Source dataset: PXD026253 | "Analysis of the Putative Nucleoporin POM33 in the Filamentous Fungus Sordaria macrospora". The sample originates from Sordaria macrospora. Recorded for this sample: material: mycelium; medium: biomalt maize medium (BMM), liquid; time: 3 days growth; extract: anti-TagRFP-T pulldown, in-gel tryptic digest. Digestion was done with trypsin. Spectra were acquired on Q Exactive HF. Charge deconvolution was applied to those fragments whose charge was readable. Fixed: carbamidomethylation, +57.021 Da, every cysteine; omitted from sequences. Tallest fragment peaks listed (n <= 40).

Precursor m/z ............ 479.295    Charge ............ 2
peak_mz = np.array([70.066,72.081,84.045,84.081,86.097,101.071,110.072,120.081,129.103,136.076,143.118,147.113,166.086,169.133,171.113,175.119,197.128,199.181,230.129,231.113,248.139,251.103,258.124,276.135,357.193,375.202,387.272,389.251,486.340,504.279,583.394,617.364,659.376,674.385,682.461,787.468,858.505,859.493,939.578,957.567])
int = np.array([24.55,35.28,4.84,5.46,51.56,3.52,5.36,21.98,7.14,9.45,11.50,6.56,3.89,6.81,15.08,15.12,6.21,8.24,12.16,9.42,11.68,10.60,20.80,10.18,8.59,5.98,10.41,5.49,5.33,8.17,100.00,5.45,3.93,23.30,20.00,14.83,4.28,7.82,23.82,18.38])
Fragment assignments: imm. P at 70.066, imm. V at 72.081, imm. Q-NH3 at 84.045, imm. L/I at 86.097, a1 at 101.071, imm. F at 120.081, int(VP-CO) at 169.133, y1 at 175.119, int(VP) at 197.128, a2 at 248.139, b2-H2O at 258.124, b2 at 276.135, b3-H2O at 357.193, b3 at 375.202, y3 at 387.272, y4 at 486.340, y5 at 583.394, y6 at 682.461
Match: QFVPVLVR (high)
Theoretical neutral mass: 956.5807 Da; Source protein: AP-1 complex subunit gamma (SMACR_04465, A0A8S8ZWY4); Position in protein: 219-226; Observed mass: 956.575 Da; Stretches of unproven order: Q1-F2, L6-V7